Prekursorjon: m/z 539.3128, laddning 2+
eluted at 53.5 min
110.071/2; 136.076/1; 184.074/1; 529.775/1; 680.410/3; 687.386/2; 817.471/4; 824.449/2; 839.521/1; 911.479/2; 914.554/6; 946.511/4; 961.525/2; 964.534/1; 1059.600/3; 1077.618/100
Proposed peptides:
#1 VSLRNLRGY	60%
Neutral mass: 1076.611 Da
What each peak is:
imm Y: 136.076
b7+: 839.521
y8-NH3+: 961.525
p+: 1077.618

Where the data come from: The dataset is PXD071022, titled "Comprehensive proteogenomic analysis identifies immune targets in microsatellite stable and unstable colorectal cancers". Origin (species): Homo sapiens. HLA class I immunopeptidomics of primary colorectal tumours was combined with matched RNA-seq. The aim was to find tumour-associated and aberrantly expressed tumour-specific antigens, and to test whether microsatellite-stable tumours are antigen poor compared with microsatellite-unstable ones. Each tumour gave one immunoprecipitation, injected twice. Conditions of this sample: material: primary tumor tissue (colon); clinical group: colorectal adenocarcinoma; extract: HLA class I peptides (W6/32 immunoprecipitation). Take into account that no protease digestion was applied to these peptides. Source instrument: Orbitrap Ascend.